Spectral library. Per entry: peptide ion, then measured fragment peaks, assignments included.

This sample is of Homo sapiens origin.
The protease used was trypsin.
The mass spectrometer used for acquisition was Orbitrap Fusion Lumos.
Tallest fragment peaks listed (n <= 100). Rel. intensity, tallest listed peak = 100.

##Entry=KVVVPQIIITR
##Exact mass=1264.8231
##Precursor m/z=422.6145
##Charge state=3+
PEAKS
101.070 (28.05) (Q immonium)
102.054 (12.34)
104.147 (10.90)
107.232 (12.71)
110.071 (37.65)
112.814 (12.07)
115.086 (13.68)
120.080 (100.00)
129.065 (13.81)
129.101 (68.65)
130.086 (22.84)
135.846 (14.92)
136.075 (49.02)
143.117 (47.85)
143.943 (14.31)
147.112 (41.94)
171.112 (44.70)
173.128 (50.34)
175.118 (72.46) (y1)
178.052 (20.56)
183.149 (22.27)
185.163 (18.74)
199.179 (42.14)
201.123 (29.27)
210.023 (75.88)
226.117 (50.98)
234.145 (23.08)
254.150 (22.78)
269.198 (26.93)
272.166 (24.37)
276.166 (27.91) (y2)
301.200 (21.28)
308.011 (31.37)
325.067 (22.81)
345.225 (38.92)
350.726 (31.20)
389.249 (67.24) (y3)
391.730 (25.54)
411.081 (21.40)
414.272 (26.22)
426.306 (60.89) (b4)
458.304 (22.18)
472.286 (93.41)
502.333 (62.65) (y4)
503.207 (22.56)
571.354 (41.46)
572.359 (45.90)
615.409 (42.04) (y5)
651.419 (33.59) (b6)
672.397 (33.74)
673.404 (58.50)
698.303 (50.05)
754.868 (21.33)
939.378 (21.22)
//
Assignment confidence: near certain